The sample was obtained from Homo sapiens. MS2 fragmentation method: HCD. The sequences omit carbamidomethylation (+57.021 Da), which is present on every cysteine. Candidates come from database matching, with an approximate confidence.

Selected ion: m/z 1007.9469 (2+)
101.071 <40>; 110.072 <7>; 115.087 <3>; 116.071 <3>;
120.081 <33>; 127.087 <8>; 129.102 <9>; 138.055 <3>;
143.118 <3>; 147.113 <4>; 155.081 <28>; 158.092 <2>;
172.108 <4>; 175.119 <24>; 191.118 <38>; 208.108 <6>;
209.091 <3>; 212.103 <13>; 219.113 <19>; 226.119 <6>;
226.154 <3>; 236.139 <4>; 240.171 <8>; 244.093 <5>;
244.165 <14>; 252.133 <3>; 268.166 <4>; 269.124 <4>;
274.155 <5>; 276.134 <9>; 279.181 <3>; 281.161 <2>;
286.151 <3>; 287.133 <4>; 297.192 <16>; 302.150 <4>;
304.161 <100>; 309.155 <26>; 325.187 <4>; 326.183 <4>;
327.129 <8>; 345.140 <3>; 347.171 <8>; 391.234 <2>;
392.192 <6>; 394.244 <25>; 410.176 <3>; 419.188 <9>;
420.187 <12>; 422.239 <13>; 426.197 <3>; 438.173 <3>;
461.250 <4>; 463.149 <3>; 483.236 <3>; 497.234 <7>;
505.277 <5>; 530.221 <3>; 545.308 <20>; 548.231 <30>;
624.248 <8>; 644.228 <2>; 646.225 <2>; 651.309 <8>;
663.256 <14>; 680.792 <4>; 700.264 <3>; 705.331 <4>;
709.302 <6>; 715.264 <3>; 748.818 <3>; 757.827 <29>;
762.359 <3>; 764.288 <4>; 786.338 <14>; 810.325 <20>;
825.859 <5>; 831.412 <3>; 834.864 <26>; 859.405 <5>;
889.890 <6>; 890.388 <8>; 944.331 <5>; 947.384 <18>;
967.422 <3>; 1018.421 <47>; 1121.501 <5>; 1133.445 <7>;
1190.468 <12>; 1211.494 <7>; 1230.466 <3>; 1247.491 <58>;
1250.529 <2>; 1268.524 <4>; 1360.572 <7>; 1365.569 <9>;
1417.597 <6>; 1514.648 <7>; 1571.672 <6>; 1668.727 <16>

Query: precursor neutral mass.
Applying (m/z − 1.00728) × 2 yields 2013.879 Da.

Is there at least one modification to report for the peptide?
No, nothing to report.

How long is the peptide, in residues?
Peptide length = 19 residues.

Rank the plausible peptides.
AFQPGPGIGGDAHFDEDER
Probability: 99%
Alternatives: nothing close

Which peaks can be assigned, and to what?
- y1, 175.119
- y2, 304.161
- y3, 419.188
- y4, 548.231
- y5, 663.256
- y6, 810.325
- y7, 947.384
- y8, 1018.421
- y9, 1133.445
- y10, 1190.468
- y11, 1247.491
- y11 2+, 624.248
- y12, 1360.572
- y12 2+, 680.792
- y13, 1417.597
- y13 2+, 709.302
- y14, 1514.648
- y14 2+, 757.827
- y15, 1571.672
- y15 2+, 786.338
- y16, 1668.727
- y16 2+, 834.864
- b2, 219.113
- b3, 347.171
- y1-NH3, 158.092
- y2-H2O, 286.151
- y2-NH3, 287.133
- y4-H2O, 530.221
- y5-NH3, 646.225
- y11-NH3, 1230.466
- y14-H2O 2+, 748.818
- y16-H2O 2+, 825.859
- y17-H2O 2+, 889.890
- y17-NH3 2+, 890.388
- b5-H2O, 483.236
- a2, 191.118
- int PG-CO, 127.087
- int PG, 155.081
- int GPG, 212.103
- int QP, 226.119
- int GDA, 244.093
- int PGP, 252.133
- int PGI, 268.166
- int FQ, 276.134
- int PGPG, 309.155
- int GPGI, 325.187
- int PGPGI, 422.239
- int PGIGGD, 497.234
- imm. Q, 101.071
- imm. H, 110.072
- imm. F, 120.081

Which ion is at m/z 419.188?
The ion y3 accounts for m/z 419.188: the last 3 residues (DER), charge 1+.

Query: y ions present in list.
y1, y2, y3, y4, y5, y6, y7, y8, y9, y10, y11, y12, y13, y14, y15 and y16.

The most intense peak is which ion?
The peak at m/z 304.161 is y2: the last 2 residues (ER), charge 1+.

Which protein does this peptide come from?
Interstitial collagenase (MMP1, P03956), residues 184 to 202.